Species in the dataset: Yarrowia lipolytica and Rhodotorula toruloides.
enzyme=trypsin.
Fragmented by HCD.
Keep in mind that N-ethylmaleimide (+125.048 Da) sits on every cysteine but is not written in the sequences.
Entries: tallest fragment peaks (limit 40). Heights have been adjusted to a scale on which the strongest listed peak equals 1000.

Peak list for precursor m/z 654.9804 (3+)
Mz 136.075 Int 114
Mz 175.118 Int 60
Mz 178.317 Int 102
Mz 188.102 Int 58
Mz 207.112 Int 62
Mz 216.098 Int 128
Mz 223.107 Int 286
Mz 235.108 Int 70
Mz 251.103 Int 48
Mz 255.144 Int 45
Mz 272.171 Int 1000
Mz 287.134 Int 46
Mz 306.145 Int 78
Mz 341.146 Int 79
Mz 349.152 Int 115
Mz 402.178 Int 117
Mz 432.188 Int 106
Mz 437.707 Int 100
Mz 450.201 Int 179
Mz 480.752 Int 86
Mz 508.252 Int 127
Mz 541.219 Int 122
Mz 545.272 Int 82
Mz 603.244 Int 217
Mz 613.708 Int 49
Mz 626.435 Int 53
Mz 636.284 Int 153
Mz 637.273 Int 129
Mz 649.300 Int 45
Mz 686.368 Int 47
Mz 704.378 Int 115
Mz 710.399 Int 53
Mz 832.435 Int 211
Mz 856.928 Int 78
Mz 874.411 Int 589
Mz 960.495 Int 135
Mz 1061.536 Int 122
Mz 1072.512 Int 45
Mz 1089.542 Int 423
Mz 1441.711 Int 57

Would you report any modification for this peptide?
Negative.

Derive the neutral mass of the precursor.
It is 1961.919 Da, since (m/z − 1.00728) × 3 gives that value.

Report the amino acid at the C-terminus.
Arginine (R)

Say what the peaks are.
175.118 is y1 +R, 272.171 is y2 +P, 649.300 is y5 +DFD, 874.411 is y7 +PQ, 437.707 is y7²⁺, 856.928 is y14²⁺, 251.103 is b2 +SY, 508.252 is b4 +TR, 704.378 is b6 +PV, 832.435 is b7 +Q, 960.495 is b8 +Q, 480.752 is b8²⁺, 1089.542 is b9 +E, 545.272 is b9²⁺, 255.144 is y2-NH3, 686.368 is b6-H2O, 1072.512 is b9-NH3, 223.107 is a2, 1061.536 is a9, 341.146 is internal PQD, 603.244 is internal PQDFD, 136.075 is imm(Y)

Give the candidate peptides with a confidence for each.
SYTRPVQQEPQDFDPR
Confidence: 0.99